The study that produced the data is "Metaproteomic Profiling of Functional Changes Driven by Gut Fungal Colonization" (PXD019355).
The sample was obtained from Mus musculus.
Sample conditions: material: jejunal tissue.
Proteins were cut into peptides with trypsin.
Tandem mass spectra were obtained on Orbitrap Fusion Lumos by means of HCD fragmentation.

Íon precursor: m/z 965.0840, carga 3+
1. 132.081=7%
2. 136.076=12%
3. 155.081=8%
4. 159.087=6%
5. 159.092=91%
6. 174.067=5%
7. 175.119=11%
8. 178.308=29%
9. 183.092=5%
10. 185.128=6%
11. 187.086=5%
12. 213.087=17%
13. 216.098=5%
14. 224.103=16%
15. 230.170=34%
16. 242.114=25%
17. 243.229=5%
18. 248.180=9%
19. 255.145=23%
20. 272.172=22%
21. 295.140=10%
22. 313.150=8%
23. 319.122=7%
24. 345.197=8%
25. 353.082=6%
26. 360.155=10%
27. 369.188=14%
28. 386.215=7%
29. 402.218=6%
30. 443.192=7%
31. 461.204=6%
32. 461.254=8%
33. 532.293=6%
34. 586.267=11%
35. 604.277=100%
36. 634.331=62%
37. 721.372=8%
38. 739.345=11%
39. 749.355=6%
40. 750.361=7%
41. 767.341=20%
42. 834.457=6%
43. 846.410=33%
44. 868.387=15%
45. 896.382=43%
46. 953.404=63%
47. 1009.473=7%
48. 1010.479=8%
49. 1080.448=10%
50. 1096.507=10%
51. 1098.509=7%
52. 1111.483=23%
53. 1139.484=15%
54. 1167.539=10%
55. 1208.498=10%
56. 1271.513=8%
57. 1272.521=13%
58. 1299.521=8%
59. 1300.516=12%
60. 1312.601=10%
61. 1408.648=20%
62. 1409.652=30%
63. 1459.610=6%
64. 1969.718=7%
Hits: {"[+229.1629]-DGSDYEGWC[+57.0215]WPGSASYPDFTNPR": "near certain, 99%"}
Modifications: a TMT 6/10/11-plex tag on the N-terminus and carbamidomethylation on C9
Chemical formula: C126[13C]4H174N31[15N]O42S
Monoisotopic mass: 2892.2289 Da
Error: +0.5 ppm
Share of listed intensity explained: 81%
Cleavages seen: 18 of 22
Precursor neutral mass: 2892.230 Da
Residues whose order the peaks leave open: S3-D4, P11-S13, F19-T20
Matched peaks:
y1	175.12
y2	272.17
y3	386.22
y5	634.33
y6	749.36
y7	846.41
y8	1009.47
y9	1096.51
y10	1167.54
y13	1408.65
b1	345.20
b2	402.22
b4	604.28
b5	767.34
b6	896.38
b7	953.40
b8	1139.48
b9	1299.52
y2-NH3	255.15
y3-NH3	369.19
b4-H2O	586.27
a3	461.25
a5	739.35
a6	868.39
a8	1111.48
a9	1271.51
internal PG	155.08
internal PD	213.09
internal TN	216.10
internal PGS-H2O	224.10
internal PGS	242.11
internal TNP-H2O	295.14
internal TNP	313.15
internal PDF	360.16
internal PDFT	461.20
imm(Y)	136.08
imm(W)	159.09
whole tag	230.17
y8 isotope	1010.48
y13 isotope	1409.65